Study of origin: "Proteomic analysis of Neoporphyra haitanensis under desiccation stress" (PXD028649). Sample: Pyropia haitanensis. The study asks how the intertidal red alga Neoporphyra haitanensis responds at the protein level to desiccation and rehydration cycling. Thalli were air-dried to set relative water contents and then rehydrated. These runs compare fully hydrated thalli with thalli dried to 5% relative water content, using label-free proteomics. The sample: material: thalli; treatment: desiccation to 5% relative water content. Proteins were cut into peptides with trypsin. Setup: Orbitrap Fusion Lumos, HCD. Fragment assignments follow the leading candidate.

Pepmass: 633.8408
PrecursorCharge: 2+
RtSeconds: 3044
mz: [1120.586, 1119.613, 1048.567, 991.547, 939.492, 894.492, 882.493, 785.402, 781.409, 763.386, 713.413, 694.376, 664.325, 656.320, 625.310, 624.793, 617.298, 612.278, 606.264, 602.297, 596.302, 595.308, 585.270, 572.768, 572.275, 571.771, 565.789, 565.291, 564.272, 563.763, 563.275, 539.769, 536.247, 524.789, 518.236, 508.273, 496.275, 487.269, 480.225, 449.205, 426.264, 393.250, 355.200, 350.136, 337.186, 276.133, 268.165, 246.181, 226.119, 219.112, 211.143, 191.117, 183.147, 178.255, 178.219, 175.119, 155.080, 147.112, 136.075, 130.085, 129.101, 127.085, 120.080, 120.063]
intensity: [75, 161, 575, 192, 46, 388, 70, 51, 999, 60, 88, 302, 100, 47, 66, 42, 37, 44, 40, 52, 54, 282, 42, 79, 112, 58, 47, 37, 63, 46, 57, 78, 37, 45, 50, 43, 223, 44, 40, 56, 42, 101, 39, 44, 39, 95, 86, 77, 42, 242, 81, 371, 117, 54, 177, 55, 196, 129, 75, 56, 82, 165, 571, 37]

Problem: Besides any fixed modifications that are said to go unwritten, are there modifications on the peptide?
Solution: No, nothing to report.

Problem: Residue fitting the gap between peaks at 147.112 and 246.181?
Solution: The separation is 99.069, consistent with valine (V) at residue mass 99.068.

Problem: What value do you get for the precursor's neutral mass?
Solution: The m/z less the proton mass (1.00728), all multiplied by 2, is 1265.667 Da.

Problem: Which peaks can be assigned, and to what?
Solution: 147.112 (y_1 +K), 246.181 (y_2 +V), 393.250 (y_3 +F), 508.273 (y_4 +D), 595.308 (y_5 +S), 694.376 (y_6 +V), 781.409 (y_7 +S), 894.492 (y_8 +L), 991.547 (y_9 +P), 496.275 (y_9++), 1048.567 (y_10 +G), 524.789 (y_10++), 1119.613 (y_11 +A), 219.112 (b_2 +FA), 276.133 (b_3 +G), 129.101 (y_1-H2O), 130.085 (y_1-NH3), 763.386 (y_7-H2O), 487.269 (y_9-H2O++), 191.117 (a_2), 127.085 (int GP-CO), 155.080 (int GP), 183.147 (int PL-CO), 211.143 (int PL), 226.119 (int AGP), 268.165 (int GPL), 350.136 (int SDF), 355.200 (int GPLS), 449.205 (int VSDF), 120.080 (immonium F)

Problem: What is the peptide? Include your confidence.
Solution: {"FAGPLSVSDFVK": "99%"}

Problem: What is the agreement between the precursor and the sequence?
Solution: The theoretical value, m/z 633.8401, yields a relative error of +1.2 ppm.